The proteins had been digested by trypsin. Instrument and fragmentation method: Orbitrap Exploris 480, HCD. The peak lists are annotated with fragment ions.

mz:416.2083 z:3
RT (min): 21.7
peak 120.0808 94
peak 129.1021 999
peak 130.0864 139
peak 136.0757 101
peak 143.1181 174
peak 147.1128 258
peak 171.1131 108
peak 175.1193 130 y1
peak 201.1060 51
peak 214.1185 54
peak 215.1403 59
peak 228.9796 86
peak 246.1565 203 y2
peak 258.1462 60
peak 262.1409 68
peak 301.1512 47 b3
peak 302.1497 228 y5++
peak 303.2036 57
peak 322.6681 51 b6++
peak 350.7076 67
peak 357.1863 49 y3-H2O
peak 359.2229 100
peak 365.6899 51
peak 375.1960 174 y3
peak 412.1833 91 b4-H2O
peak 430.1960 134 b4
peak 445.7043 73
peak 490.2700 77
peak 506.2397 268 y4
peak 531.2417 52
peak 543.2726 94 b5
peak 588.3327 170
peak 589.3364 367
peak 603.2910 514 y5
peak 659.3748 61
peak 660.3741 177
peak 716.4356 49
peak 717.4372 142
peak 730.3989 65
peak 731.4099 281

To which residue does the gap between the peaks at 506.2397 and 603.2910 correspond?
The match is proline (P): gap 97.0513, residue mass 97.0528.

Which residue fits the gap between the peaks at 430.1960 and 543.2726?
Spacing 113.0766 -> leucine or isoleucine (L/I), residue mass 113.0841.

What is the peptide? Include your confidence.
1. GDKEITPMEAR, 99%

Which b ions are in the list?
b3, b4, b5 and b6.

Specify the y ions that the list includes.
y1, y2, y3, y4 and y5.

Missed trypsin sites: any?
Count: 1. Location: after K3.